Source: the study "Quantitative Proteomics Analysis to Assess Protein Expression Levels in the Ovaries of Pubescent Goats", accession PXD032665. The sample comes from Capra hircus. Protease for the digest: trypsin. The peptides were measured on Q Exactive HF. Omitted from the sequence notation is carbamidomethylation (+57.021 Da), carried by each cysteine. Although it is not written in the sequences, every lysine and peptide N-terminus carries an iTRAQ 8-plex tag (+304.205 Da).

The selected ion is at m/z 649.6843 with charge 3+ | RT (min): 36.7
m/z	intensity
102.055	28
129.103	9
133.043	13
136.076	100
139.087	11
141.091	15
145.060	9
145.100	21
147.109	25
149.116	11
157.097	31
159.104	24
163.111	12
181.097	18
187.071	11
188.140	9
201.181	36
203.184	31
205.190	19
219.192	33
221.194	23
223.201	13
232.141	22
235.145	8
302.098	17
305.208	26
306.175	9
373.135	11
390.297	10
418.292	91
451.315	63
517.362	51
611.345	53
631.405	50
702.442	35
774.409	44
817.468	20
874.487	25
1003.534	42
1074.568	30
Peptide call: LVNAN(+0.98)GEAVYCK
Chance of being right: 99%
Alternatives: none
Mods: deamidation on N5
Formula: C71[13C]14H139N21[15N]2O26S
Monoisotopic mass: 1946.0393 Da
Precursor mass error: -4.2 ppm
Matched intensity: 63%
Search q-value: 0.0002
What each peak is: 102.06 Imm-E, 133.04 Imm-C(cam), 136.08 Imm-Y, 187.07 int(AN(+0.98)), 302.10 int(N(+0.98)GE), 306.18 y2^2, 373.14 int(AN(+0.98)GE), 390.30 a1, 418.29 b1, 451.32 y1, 517.36 b2, 611.35 y2, 631.41 b3, 702.44 b4, 774.41 y3, 817.47 b5, 874.49 b6, 1003.53 b7, 1074.57 b8